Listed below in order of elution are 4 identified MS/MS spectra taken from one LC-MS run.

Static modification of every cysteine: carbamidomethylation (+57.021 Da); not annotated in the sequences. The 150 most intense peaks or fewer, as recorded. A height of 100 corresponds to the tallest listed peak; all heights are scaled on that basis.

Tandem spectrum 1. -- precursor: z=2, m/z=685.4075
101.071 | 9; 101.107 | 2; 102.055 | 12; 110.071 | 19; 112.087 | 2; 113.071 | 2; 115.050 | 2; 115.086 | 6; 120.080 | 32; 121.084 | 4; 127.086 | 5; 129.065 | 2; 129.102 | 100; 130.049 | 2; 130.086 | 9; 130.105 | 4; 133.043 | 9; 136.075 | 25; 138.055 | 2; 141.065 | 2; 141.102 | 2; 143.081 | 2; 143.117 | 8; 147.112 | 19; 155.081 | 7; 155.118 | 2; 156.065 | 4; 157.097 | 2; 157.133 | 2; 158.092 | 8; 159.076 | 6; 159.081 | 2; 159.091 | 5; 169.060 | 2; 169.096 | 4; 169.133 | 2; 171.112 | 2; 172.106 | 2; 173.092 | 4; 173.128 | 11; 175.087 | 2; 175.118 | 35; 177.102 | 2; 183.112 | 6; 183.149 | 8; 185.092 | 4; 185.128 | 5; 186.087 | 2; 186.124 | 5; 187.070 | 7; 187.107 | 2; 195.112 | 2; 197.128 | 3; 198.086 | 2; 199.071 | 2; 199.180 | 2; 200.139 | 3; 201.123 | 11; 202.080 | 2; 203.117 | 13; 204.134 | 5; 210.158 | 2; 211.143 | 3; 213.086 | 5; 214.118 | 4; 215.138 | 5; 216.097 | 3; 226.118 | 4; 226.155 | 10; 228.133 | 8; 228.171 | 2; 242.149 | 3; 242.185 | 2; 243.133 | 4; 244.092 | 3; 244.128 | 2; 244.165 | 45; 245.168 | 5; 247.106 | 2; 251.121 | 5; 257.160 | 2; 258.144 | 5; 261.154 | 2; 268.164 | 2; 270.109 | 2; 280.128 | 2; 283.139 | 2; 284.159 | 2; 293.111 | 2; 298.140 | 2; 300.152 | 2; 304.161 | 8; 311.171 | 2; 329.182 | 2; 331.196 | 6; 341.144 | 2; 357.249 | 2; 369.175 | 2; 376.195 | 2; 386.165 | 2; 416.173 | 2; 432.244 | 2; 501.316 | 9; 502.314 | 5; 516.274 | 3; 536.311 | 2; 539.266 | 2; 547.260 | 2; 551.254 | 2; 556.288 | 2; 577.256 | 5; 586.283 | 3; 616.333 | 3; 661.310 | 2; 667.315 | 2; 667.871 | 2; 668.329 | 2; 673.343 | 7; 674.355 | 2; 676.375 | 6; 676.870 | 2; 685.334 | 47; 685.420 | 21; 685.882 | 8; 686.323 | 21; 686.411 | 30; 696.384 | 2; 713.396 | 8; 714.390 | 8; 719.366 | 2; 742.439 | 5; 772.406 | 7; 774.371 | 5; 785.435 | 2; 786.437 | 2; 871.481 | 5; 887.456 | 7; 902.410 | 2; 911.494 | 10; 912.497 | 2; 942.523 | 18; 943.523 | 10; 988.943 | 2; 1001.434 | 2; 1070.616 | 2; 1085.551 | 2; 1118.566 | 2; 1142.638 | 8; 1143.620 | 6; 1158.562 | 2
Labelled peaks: 147.112 = y1 +K, 244.165 = y2 +P, 357.249 = y3 +L, 616.333 = y6 +GSD, 942.523 = y10, 1142.638 = y12 +TV, 228.171 = b2 +KV, 129.102 = y1-18, 130.086 = y1-17, 226.155 = y2-18, 210.158 = b2-18, 211.143 = b2-17, 101.107 = a1, 130.105 = y1-18 iso1, 245.168 = y2 iso1, 943.523 = y10 iso1
Possible identities: {"KVTVGIVGGSDLPK": "confident, 99%"}
PTMs: none; Share of listed intensity explained: 25%; Bonds covered: 6 of 13; Protein match: Phosphomannomutase (PMM1, B7G492)

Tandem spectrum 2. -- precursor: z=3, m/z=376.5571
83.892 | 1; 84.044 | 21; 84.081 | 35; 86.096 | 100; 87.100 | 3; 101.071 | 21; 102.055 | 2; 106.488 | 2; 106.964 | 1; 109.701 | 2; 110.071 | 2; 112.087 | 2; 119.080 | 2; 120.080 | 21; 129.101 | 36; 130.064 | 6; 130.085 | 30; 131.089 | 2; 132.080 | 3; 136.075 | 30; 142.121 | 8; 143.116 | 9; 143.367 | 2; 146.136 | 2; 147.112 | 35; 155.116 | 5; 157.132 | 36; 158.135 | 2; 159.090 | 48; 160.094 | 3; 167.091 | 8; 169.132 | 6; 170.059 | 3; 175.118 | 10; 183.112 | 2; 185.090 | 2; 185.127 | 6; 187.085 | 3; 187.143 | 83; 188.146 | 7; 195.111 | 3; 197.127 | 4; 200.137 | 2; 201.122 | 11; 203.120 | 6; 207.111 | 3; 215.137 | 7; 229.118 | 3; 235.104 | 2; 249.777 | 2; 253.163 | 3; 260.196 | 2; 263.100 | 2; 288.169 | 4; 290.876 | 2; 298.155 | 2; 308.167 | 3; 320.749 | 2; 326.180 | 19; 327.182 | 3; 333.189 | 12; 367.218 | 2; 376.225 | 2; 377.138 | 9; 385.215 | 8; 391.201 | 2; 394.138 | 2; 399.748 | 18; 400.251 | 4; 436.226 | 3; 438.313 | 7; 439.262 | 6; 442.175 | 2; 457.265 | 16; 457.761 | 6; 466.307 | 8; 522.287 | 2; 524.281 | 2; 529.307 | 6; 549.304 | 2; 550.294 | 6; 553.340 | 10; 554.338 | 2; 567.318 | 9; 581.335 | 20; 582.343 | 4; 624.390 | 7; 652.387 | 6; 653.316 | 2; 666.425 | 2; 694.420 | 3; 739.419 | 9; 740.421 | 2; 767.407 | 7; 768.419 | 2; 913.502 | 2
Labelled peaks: 147.112 = y1 +K, 333.189 = y2 +W, 529.307 = y4 +PV, 399.748 = y6^2+ +LR, 457.265 = y7^2+ +D, 215.137 = b2 +TI, 129.101 = y1-18, 130.085 = y1-17, 197.127 = b2-18, 581.335 = b5-18, 187.143 = a2, 201.122 = internal ID-28, 229.118 = internal ID, 385.215 = internal DLR, 466.307 = internal LRPV, 84.081 = K-17 immonium, 86.096 = L/I immonium, 112.087 = R-17 immonium, 159.090 = W immonium, 87.100 = L/I immonium iso1, 131.089 = y1-17 iso1, 160.094 = W immonium iso1, 188.146 = a2 iso1, 400.251 = y6^2+ iso1, 582.343 = b5-18 iso1
Possible identities: {"TIDLRPVWK": "confident, 98%"}
PTMs: none; Share of listed intensity explained: 56%; Bonds covered: 5 of 8; Protein match: Carbamoyltransferase (PTTT1_LOCUS5566, A0A8J9X0U9)

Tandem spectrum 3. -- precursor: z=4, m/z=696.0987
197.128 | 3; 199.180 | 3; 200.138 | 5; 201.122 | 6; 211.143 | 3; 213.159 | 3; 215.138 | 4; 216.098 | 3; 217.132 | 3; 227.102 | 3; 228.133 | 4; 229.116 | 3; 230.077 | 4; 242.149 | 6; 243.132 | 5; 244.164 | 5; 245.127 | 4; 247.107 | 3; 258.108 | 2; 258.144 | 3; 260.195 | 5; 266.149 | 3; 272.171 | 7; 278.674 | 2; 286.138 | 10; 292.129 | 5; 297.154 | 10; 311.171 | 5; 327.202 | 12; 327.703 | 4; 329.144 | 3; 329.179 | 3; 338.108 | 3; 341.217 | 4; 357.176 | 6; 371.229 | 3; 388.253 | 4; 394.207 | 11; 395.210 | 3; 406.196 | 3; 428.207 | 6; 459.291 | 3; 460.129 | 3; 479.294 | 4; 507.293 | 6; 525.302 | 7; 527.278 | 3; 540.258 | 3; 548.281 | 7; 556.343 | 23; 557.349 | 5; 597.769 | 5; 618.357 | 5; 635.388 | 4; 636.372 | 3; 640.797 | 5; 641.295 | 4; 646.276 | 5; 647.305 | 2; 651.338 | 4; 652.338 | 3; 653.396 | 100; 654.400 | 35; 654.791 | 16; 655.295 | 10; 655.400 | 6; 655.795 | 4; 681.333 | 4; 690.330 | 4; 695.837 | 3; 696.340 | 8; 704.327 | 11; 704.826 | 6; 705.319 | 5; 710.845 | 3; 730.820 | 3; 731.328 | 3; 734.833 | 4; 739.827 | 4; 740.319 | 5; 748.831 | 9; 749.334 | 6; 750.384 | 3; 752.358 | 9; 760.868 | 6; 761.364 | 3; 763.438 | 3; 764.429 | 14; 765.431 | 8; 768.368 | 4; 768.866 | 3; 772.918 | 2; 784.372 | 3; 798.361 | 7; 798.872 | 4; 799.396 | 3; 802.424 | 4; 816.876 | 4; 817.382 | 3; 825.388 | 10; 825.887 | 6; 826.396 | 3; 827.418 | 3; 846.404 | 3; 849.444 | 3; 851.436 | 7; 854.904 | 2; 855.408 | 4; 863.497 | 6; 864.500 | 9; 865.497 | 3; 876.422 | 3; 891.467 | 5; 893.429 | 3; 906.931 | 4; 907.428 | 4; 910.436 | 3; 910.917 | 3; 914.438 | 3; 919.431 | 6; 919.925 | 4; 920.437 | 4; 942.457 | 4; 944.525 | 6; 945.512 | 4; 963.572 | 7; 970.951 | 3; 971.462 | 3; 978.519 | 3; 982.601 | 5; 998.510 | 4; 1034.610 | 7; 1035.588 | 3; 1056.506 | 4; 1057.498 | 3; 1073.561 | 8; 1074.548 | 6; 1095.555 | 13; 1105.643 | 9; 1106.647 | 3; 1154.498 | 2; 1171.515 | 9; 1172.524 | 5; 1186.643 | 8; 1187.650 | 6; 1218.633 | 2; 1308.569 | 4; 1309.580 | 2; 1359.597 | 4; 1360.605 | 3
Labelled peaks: 260.195 = y2 +LK, 388.253 = y3 +Q, 459.291 = y4 +A, 556.343 = y5 +P, 278.674 = y5^2+, 653.396 = y6 +P, 327.202 = y6^2+, 944.525 = y8 +YQ, 1073.561 = y9 +E, 1186.643 = y10 +L, 1359.597 = b12, 748.831 = b13^2+ +H, 798.361 = b14^2+ +V, 854.904 = b15^2+ +L, 919.431 = b16^2+ +E, 371.229 = y3-17, 636.372 = y6-17, 764.429 = y7-17, 739.827 = b13-18^2+, 740.319 = b13-17^2+, 910.917 = b16-17^2+, 266.149 = internal PPA, 297.154 = internal PAQ, 394.207 = internal QPPA, 406.196 = internal LEY, 460.129 = internal NDDD, 507.293 = internal PPAQL, 327.703 = y6^2+ iso1, 395.210 = internal QPPA iso1, 557.349 = y5 iso1, 654.400 = y6 iso1, 655.400 = y6 iso2, 749.334 = b13^2+ iso1, 765.431 = y7-17 iso1, 855.408 = b15^2+ iso1, 919.925 = b16^2+ iso1, 1187.650 = y10 iso1, 1360.605 = b12 iso1
Possible identities: {"STNDDDVIDRIDHVLEYQPPAQLK": "fairly confident, 90%"}
PTMs: none; Share of listed intensity explained: 41%; Bonds covered: 10 of 23; Protein match: Plastid lipid-associated protein/fibrillin conserved domain-containing protein (PTTT1_LOCUS54028, A0A8J9SJ76)

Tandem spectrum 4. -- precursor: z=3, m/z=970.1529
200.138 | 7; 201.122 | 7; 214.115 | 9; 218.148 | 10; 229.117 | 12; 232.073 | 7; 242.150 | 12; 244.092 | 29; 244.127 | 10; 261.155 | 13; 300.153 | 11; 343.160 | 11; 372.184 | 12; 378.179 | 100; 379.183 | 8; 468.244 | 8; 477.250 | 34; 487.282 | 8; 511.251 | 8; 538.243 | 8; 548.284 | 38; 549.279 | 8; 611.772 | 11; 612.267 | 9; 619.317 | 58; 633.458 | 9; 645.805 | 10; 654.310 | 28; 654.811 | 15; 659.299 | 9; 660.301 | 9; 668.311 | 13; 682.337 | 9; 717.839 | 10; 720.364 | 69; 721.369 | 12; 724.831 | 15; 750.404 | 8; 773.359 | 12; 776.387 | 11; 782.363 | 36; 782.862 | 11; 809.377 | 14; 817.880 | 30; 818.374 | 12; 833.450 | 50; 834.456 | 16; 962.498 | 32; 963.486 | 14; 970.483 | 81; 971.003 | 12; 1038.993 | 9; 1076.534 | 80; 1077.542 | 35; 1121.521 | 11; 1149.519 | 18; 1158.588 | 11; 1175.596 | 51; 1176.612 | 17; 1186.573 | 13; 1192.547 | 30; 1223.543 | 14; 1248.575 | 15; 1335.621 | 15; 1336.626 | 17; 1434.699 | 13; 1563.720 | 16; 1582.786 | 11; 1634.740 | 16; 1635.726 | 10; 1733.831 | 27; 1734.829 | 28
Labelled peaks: 218.148 = y2 +AK, 378.179 = y3 +C, 477.250 = y4 +V, 548.284 = y5 +A, 619.317 = y6 +A, 720.364 = y7 +T, 833.450 = y8 +L, 962.498 = y9 +E, 1076.534 = y10 +N, 1175.596 = y11 +V, 244.127 = b3 +SVG, 372.184 = b4 +Q, 659.299 = b7 +ASE, 611.772 = b11^2+, 1335.621 = b12 +I, 668.311 = b12^2+, 1434.699 = b13 +V, 717.839 = b13^2+, 1563.720 = b14 +E, 782.363 = b14^2+, 1634.740 = b15 +A, 817.880 = b15^2+, 1733.831 = b16 +V, 200.138 = y2-18, 201.122 = y2-17, 1158.588 = y11-17, 773.359 = b14-18^2+, 809.377 = b15-17^2+, 229.117 = internal DI, 232.073 = internal CA, 242.150 = internal AAV, 244.092 = internal NE, 300.153 = internal VEA, 343.160 = internal VNE, 379.183 = y3 iso1, 721.369 = y7 iso1, 782.862 = b14^2+ iso1, 834.456 = y8 iso1, 1077.542 = y10 iso1, 1336.626 = b12 iso1, 1734.829 = b16 iso1
Possible identities: {"SVGQASEEYRDIVEAVVNELTAAVCAK": "confident, 99%"}
PTMs: only the fixed ones; Share of listed intensity explained: 69%; Bonds covered: 18 of 26; Protein match: Uncharacterized protein (PHATRDRAFT_4550, B7FVY2)

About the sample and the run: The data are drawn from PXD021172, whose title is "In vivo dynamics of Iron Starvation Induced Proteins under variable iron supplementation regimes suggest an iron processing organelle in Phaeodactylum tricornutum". Sample from Phaeodactylum tricornutum. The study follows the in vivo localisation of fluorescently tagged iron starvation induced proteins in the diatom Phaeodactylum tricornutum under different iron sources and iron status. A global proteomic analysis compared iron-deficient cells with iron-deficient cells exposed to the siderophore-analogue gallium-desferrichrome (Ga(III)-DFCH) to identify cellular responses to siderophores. Sample details: material: cells. Protease used: trypsin. Acquisition instrument: Q Exactive Plus.